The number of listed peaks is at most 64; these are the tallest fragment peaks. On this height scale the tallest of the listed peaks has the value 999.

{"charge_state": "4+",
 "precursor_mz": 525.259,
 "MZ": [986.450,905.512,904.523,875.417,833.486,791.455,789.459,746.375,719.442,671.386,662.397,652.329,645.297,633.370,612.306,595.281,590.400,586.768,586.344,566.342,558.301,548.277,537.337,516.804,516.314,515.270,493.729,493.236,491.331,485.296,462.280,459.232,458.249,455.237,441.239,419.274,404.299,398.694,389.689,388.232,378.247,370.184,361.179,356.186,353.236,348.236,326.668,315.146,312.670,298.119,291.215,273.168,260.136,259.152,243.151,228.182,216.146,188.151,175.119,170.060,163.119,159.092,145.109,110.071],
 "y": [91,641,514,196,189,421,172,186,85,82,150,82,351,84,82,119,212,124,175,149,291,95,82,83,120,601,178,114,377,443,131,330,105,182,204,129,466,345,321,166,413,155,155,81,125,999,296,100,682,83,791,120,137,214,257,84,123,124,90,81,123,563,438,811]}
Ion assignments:
mz,ion
348.236,y2
110.071,imm. H
291.215,y1
515.270,b4
159.092,imm. W
485.296,y3
145.109,cleaved tag
398.694,b7++
389.689,b7-H2O++
326.668,b5++
243.151,y3++
875.417,y6
746.375,y5
455.237,b8++
493.729,y7-NH3++
586.344,y4
361.179,b6-H2O++
370.184,b6++
586.768,y8-NH3++
273.168,b1
595.281,y8++
493.236,y7-H2O++
458.249,b3
315.146,int. WQ
548.277,b9++
986.450,y7-NH3
612.306,b10++
652.329,b5
Sequence: (itraq4)-QQGGHSGLWQEC(cam)THGK(itraq4)
Chance of being right: 0.99
Alternatives: none
Chemical formula: C83[13C]6H136N28[15N]2O27S; Calculated mass: 2097.0054 Da; Intensity explained: 51%; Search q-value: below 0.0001; Source protein: Claudin domain-containing protein 2 (Cldnd2, Q9D9H2); Measured neutral mass: 2097.007 Da; Residues the ladder does not order: Q2-G3

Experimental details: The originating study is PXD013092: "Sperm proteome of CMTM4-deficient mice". Species of origin: Mus musculus. The sample: material: sperm; itraq mix: Cmtm4 knockout and wild type. enzyme=trypsin. Instrument: Q Exactive.